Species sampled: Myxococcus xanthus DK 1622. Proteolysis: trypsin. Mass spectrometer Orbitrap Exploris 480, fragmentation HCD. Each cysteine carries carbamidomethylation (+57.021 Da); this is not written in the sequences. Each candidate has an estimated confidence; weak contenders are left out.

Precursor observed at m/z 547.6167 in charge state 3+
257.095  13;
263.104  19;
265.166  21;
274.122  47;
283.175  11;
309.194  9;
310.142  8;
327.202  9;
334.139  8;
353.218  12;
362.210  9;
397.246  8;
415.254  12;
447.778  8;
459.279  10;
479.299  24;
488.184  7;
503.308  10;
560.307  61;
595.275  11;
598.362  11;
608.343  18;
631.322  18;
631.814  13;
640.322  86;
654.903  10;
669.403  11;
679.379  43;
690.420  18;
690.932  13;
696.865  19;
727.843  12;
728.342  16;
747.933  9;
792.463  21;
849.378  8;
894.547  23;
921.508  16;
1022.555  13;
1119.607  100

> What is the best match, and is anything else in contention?
TFICPTEIAEFGKK (confidence 99%)

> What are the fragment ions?
479.299 y4 | 608.343 y5 | 679.379 y6 | 792.463 y7 | 921.508 y8 | 1022.555 y9 | 1119.607 y10 | 560.307 y10^2+ | 640.322 y11^2+ | 696.865 y12^2+ | 362.210 b3 | 849.378 b7 | 631.322 y11-H2O^2+ | 631.814 y11-NH3^2+ | 274.122 int(IC) | 334.139 int(EFG) | 488.184 int(CPTE)

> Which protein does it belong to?
Alkyl hydroperoxide reductase C (ahpC, Q1DC07), residues 48 to 61.